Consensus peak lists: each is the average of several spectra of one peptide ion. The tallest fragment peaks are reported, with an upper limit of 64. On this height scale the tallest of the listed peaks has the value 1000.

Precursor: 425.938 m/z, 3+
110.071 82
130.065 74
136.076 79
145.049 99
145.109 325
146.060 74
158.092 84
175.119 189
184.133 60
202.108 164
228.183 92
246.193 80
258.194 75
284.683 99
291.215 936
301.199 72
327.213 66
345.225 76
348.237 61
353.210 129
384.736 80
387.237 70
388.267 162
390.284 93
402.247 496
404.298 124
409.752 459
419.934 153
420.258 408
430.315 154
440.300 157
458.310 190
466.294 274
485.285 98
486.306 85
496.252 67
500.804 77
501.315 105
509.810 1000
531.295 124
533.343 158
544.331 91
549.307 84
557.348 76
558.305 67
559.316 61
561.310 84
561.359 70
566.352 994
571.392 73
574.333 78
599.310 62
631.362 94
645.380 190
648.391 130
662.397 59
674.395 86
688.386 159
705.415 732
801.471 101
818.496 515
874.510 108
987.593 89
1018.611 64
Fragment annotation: y1 +R (175.119) | y3 +NK[+144.1021] (561.359) | y4 +S (648.391) | y5 +G (705.415) | y5 2+ (353.210) | y6 +L (818.496) | y6 2+ (409.752) | y7 2+ +I (466.294) | y8 +S (1018.611) | y8 2+ (509.810) | b1 +[+144.1021]-L (258.194) | b2 +S (345.225) | b3 +I (458.310) | b4 +L (571.392) | y1-NH3 (158.092) | y3-NH3 (544.331) | y4-NH3 (631.362) | y5-NH3 (688.386) | y6-NH3 (801.471) | y8-H2O 2+ (500.804) | b2-H2O (327.213) | b3-H2O (440.300) | a3 (430.315) | p-H2O 3+ (419.934) | p-NH3 3+ (420.258) | internal-GSNK[+144.1021] (531.295) | intact tag (145.109)
Best candidate: [+144.1021]-LSILGSNK[+144.1021]R
How sure: confident
PTMs: an iTRAQ 4-plex tag on the N-terminus and an iTRAQ 4-plex tag on K8
Chemical formula: C50[13C]6H102N16[15N]2O15
Monoisotopic mass: 1274.7914 Da
Intensity explained: 52%
Bond coverage: 7 of 8
Residues whose order the peaks leave open: N7-K8

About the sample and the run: Species sampled: Plasmodium falciparum. Ion dissociation was performed by HCD.